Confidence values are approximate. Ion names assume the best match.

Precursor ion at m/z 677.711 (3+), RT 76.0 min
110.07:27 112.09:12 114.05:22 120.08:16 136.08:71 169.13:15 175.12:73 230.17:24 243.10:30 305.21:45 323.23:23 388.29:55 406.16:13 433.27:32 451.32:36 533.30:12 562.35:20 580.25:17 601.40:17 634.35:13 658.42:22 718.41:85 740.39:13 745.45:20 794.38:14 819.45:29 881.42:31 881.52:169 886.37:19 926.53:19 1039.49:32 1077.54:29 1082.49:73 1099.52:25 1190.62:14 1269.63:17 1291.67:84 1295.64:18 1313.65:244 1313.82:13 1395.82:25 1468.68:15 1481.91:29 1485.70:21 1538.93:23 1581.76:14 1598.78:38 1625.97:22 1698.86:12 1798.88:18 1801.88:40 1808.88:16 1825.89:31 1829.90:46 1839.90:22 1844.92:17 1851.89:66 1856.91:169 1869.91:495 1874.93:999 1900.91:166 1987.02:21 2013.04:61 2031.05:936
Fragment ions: 175.12 y1 +R | 881.52 y8 | 1313.82 y9 +K(tmtpro) | 1481.91 y11 +PA | 1538.93 y12 +G | 1625.97 y13 +S | 114.05 b1 +(ac)-A | 243.10 b2 +E | 406.16 b3 +Y | 112.09 Imm-R-NH3 | 136.08 Imm-Y | 305.21 intact tag
Proposed peptide: (ac)-AEYSGPAK(tmtpro)PTLALNPR
Estimated probability: 90%
Matched intensity: 11%
Bond coverage: 8 of 15
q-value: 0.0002
Protein's organism: Rattus norvegicus
Stretches of unproven order: P6-A7, P9-P15

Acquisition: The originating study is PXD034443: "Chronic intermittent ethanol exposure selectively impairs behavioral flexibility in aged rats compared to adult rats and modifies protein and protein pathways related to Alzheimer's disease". Sample organism: Rattus norvegicus. Experimental condition: material: hippocampus; time: young adult (8 weeks old at start); tmt mix: ethanol gavage and water gavage rats; fraction: 2. Proteolysis was carried out with trypsin. The instrument in this experiment was Q Exactive HF.